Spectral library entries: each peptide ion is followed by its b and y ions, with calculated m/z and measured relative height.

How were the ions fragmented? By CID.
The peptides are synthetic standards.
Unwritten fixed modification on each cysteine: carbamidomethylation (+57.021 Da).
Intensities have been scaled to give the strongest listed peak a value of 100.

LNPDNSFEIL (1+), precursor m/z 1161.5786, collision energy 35
554.26 2 b5
608.33 1 y5
641.29 4 b6
788.36 8 b7
917.40 38 b8
934.45 95 y8
1030.48 100 b9
1048.49 7 y9

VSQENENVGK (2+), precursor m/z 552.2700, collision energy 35
187.11 6 b2
204.13 32 y2
273.65 4 y5 2+
303.20 19 y3
315.17 2 b3
395.19 2 y7 2+
417.25 23 y4
444.21 19 b4
459.22 100 y8 2+
502.74 49 y9 2+
546.29 70 y5
660.33 26 y6
687.29 15 b6
789.37 49 y7
801.34 13 b7
900.41 32 b8
917.43 28 y8
957.43 6 b9
1004.46 13 y9

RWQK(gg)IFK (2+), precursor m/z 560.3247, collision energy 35
294.18 45 y2
343.19 9 b2
357.20 5 b4 2+
389.23 3 y5 2+
407.27 7 y3
413.74 7 b5 2+
471.25 33 b3
482.27 2 y6 2+
487.27 10 b6 2+
649.40 9 y4
713.38 29 b4
777.46 3 y5
826.47 100 b5
963.54 8 y6
973.54 77 b6

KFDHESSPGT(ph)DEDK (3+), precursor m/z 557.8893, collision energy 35
262.14 20 y2
264.63 3 b4 2+
276.17 1 b2
329.15 24 b5 2+
372.67 53 b6 2+
391.18 13 y3
416.19 48 b7 2+
421.15 100 y7 2+
464.67 21 y8 2+
493.22 8 b9 2+
506.21 15 y4
508.18 11 y9 2+
528.26 22 b4
572.71 3 y10 2+
583.73 4 b10 2+
641.24 16 b11 2+
657.30 16 b5
687.22 3 y5
698.75 8 y12 2+
705.76 22 b12 2+
744.24 23 y6
763.28 33 b13 2+
772.28 35 y13 2+
831.36 38 b7
841.30 37 y7
928.42 7 b8
1015.36 6 y9

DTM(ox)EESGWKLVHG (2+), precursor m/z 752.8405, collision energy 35
213.10 7 y2
217.08 2 b2
312.17 5 y3
364.12 3 b3
370.22 2 y6 2+
398.73 2 y7 2+
425.25 10 y4
493.16 8 b4
506.76 5 y9 2+
540.72 7 b9 2+
553.35 19 y5
571.29 14 y10 2+
597.26 3 b10 2+
622.20 17 b5
644.80 19 y11 2+
646.79 8 b11 2+
695.33 86 y12 2+
709.23 24 b6
715.32 100 b12 2+
739.42 10 y6
766.26 3 b7
796.45 14 y7
883.48 27 y8
952.34 14 b8
1012.52 17 y9
1080.43 3 b9
1141.56 10 y10
1193.51 10 b10
1292.58 41 b11

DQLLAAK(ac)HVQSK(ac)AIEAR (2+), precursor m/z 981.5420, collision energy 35
357.18 7 b3
375.20 12 y3
470.26 5 b4
488.28 9 y4
541.30 7 b5
559.32 18 y5
590.83 3 y10 2+
612.34 6 b6
675.88 12 y11 2+
711.40 16 y12 2+
729.43 14 y6
737.90 3 b13 2+
746.92 20 y13 2+
782.44 11 b7
794.45 5 b14 2+
803.46 37 y14 2+
816.46 36 y7
858.97 4 b15 2+
860.00 13 y15 2+
894.49 4 b16 2+
919.50 32 b8
924.03 47 y16 2+
944.52 55 y8
1018.57 31 b9
1043.58 46 y9
1146.63 22 b10
1180.64 100 y10
1233.66 8 b11
1350.75 39 y11
1403.76 10 b12
1421.79 40 y12
1474.80 13 b13
1492.82 28 y13
1587.89 16 b14
1605.91 4 y14
1716.93 17 b15
1787.96 4 b16

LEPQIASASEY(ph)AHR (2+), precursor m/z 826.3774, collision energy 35
312.18 2 y2
383.21 2 y3
468.25 2 b4
500.70 1 y8 2+
536.22 3 y9 2+
581.33 3 b5
592.76 2 y10 2+
626.24 4 y4
652.37 5 b6
656.79 1 y11 2+
705.31 100 y12 2+
739.40 4 b7
755.29 5 y5
769.84 4 y13 2+
810.44 5 b8
842.32 9 y6
897.47 1 b9
913.36 5 y7
1000.39 10 y8
1071.43 15 y9
1184.51 5 y10
1312.57 1 y11
1409.62 2 y12

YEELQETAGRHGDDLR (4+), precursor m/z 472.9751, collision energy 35
202.12 5 y3 2+
288.20 8 y2
293.11 18 b2
366.52 10 y10 3+
403.23 10 y3
409.53 5 y11 3+
422.16 6 b3
434.72 1 y7 2+
438.87 3 b11 3+
452.22 9 y12 3+
457.88 5 b12 3+
463.23 12 y8 2+
489.91 11 y13 3+
496.22 2 b13 3+
498.75 19 y9 2+
518.26 2 y4
532.93 100 y14 3+
534.57 2 b14 3+
535.24 12 b4
549.28 30 y10 2+
572.26 1 b15 3+
575.28 2 y5
575.94 28 y15 3+
589.28 1 b10 2+
613.80 23 y11 2+
663.30 3 b5
677.83 3 y12 2+
686.32 2 b12 2+
792.34 3 b6